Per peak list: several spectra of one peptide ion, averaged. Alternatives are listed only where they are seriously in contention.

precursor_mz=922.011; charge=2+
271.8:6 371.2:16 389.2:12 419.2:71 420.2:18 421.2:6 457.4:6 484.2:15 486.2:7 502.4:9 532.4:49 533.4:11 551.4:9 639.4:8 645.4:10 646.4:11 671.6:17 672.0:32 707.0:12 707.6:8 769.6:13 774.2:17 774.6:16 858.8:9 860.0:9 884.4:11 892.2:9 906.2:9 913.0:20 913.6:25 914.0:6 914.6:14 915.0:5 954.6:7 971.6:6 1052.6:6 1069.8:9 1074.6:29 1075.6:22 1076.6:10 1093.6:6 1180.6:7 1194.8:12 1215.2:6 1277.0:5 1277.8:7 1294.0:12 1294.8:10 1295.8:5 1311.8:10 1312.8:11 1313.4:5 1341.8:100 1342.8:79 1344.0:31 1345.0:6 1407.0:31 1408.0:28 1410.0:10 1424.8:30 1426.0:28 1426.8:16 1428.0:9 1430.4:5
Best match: VLSMAPGLNSVEIIPFR
Est. probability: 0.90
Mods: none | Share of listed intensity explained: 55% | Bond coverage: 7 of 16 | Residues the ladder does not order: V1-M4, P6-L8, N9-V11, P15-R17
Labelled peaks:
1341.8,y12
1342.8,y12 isotope
419.2,y3
532.4,y4
1424.8,b14
1074.6,y9
1426.0,b14 isotope
1075.6,y9 isotope
913.0,prec-H2O 2+
420.2,y3 isotope
671.6,y12 2+
774.6,y6
484.2,b5-H2O
769.6,b8
707.0,y13 2+
533.4,y4 isotope
645.4,y5
1311.8,b13
502.4,b5
1069.8,b11
1180.6,b12-H2O
1052.6,b11-NH3

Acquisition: Source species: Danio rerio. Ion dissociation was performed by CID. Fragment tolerance: 0.5 m/z.